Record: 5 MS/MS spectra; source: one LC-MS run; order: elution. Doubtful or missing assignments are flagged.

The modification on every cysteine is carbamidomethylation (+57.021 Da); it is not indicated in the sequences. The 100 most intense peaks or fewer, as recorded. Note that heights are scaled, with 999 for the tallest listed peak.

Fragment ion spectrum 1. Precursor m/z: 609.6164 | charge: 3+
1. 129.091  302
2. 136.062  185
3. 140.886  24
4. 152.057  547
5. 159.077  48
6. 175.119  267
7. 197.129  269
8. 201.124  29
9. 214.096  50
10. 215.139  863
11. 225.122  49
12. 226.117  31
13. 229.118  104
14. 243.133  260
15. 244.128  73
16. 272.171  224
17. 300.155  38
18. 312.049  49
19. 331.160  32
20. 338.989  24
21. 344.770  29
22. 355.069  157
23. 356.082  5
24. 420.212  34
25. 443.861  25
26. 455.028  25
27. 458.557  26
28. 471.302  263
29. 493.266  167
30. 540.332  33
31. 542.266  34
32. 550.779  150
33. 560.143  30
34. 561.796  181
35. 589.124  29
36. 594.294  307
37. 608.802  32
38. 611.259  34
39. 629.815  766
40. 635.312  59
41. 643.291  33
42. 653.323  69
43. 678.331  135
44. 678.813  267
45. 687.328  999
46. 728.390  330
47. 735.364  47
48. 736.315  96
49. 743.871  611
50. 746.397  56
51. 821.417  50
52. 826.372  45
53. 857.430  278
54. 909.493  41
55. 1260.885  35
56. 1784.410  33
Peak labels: 687.328 y13-H3PO4^2, 215.139 a2, 629.815 y12-H3PO4^2, 743.871 y14-H3PO4^2, 728.390 y7-H3PO4, 594.294 y11-H3PO4^2, 857.430 y8-H3PO4, 678.813 y12^2, 175.119 y1, 471.302 y4, 243.133 b2, 493.266 y9-H3PO4^2, 550.779 y10-H3PO4^2, 229.118 int ID, 736.315 y13^2, 244.128 int DK, 225.122 b2-H2O, 159.077 int AS, 826.372 y7, 300.155 int IDA, 542.266 y9^2, 643.291 y11^2, 540.332 y5-H3PO4, 331.160 int SDK, 201.124 int ID-CO
Leading candidate: EIIDASDKEGMS[+79.9663]PAKR
Confidence: secure, 99%
Precursor error: -0.4 ppm; Source protein: Serine/threonine-protein kinase PRP4 homolog (PRP4K, Q13523); Precursor neutral mass: 1825.827 Da

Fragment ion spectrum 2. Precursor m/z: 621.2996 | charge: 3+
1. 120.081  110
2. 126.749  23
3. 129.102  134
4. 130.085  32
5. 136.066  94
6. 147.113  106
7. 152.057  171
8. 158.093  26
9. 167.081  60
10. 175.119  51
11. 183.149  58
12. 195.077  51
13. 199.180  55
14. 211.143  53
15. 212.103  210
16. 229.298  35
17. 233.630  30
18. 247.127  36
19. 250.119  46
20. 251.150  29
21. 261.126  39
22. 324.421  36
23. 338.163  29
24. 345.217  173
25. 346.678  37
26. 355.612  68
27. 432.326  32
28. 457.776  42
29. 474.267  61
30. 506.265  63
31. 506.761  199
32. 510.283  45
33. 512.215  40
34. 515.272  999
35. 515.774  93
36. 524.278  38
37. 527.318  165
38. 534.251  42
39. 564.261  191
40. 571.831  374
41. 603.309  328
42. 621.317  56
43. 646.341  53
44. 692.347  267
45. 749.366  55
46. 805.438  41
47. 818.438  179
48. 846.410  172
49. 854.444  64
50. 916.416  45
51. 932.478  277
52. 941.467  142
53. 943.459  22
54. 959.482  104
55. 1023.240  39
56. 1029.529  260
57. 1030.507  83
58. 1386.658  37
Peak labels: 603.309 y5, 692.347 b6, 959.482 y9-H3PO4, 474.267 y4, 175.119 y1, 805.438 b7, 346.678 b6^2, 247.127 b4^2, 338.163 b6-NH3^2, 251.150 b2, 158.093 y1-NH3
Leading candidate: LHNQQALSS[+79.9663]SIEEGLR
Confidence: outside chance, 35%
Other candidates: LHNQQALSSS[+79.9663]IEEGLR [outside chance, 30%]; LHNQQALS[+79.9663]SSIEEGLR [outside chance, 25%]
The peaks do not settle the modification site.
Source protein: E3 ubiquitin-protein ligase RING1 (RING1, Q06587); Precursor neutral mass: 1860.877 Da

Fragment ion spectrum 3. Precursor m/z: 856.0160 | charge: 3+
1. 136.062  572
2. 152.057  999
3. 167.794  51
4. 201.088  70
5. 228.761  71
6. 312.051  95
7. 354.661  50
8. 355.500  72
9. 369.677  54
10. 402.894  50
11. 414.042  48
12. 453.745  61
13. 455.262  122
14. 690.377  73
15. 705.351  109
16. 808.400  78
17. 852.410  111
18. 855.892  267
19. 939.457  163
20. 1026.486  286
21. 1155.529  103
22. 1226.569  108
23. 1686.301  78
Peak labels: 1026.486 y9, 939.457 y8, 852.410 y7, 705.351 y6, 1226.569 y11, 1155.529 y10
Leading candidate: AADS[+79.9663]QNSGEGNTGAAESSFSQEVSR
Confidence: outside chance, 35%
Other candidates: AADSQNS[+79.9663]GEGNTGAAESSFSQEVSR [outside chance, 35%]; AADSQNSGEGNT[+79.9663]GAAESSFSQEVSR [outside chance, 20%]
The peaks do not settle the modification site.
Source protein: Nucleoprotein TPR (TPR, P12270); Precursor neutral mass: 2565.026 Da

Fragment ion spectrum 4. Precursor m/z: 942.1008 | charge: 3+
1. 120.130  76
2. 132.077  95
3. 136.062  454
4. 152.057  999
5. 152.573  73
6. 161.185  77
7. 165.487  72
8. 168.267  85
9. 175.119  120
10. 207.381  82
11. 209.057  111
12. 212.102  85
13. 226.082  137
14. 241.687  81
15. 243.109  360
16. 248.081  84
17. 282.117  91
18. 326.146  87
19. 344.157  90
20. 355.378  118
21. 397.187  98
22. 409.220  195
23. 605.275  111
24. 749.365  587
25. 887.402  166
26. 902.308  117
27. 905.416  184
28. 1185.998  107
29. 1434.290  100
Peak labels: 749.365 y6, 243.109 b2, 409.220 y3, 905.416 y8-H3PO4, 226.082 b2-NH3, 175.119 y1, 397.187 b4-H2O, 344.157 b3, 326.146 b3-H2O
Leading candidate: NQTALDALHAQTVSQTAASS[+79.9663]PQDAYR
Confidence: uncertain, 50%
Other candidates: NQTALDALHAQTVSQTAAS[+79.9663]SPQDAYR [outside chance, 10%]
The peaks do not settle the modification site.
Precursor neutral mass: 2823.281 Da

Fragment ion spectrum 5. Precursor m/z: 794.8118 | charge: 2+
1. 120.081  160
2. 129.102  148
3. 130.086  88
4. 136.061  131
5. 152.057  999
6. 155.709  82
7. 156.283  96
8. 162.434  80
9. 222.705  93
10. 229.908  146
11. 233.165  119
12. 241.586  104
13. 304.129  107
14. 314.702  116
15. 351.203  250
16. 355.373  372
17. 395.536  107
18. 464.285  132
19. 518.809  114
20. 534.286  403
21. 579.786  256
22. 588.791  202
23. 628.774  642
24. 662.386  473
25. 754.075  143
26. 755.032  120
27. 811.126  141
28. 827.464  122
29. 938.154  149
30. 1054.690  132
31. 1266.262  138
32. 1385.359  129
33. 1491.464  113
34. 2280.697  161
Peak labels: 628.774 y11-H3PO4^2, 662.386 y6, 351.203 y3, 120.081 imm. F, 129.102 y1-H2O, 464.285 y4, 304.129 b3-H3PO4, 130.086 y1-NH3
Leading candidate: AYS[+79.9663]PTCS[+79.9663]PTLGFK
Confidence: favoured, 75%
Other candidates: AYS[+79.9663]PT[+79.9663]CSPTLGFK [outside chance, 10%]
The peaks do not settle the modification site.
Source protein: Transcription factor Gibbin (AHDC1, Q5TGY3); Precursor neutral mass: 1587.609 Da

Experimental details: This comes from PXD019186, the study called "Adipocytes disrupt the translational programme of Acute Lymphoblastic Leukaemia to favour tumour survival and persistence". The analysed material came from Homo sapiens. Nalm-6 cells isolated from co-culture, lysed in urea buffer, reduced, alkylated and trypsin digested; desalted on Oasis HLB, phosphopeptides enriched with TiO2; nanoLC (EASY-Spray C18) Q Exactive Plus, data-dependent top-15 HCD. Experimental condition: strain: Nalm-6; material: leukaemia cells isolated from co-culture; health: acute lymphoblastic leukaemia; medium: RPMI 1640 with 10% FBS; extract: phosphopeptides (TiO2 enrichment). The proteins underwent trypsin digestion.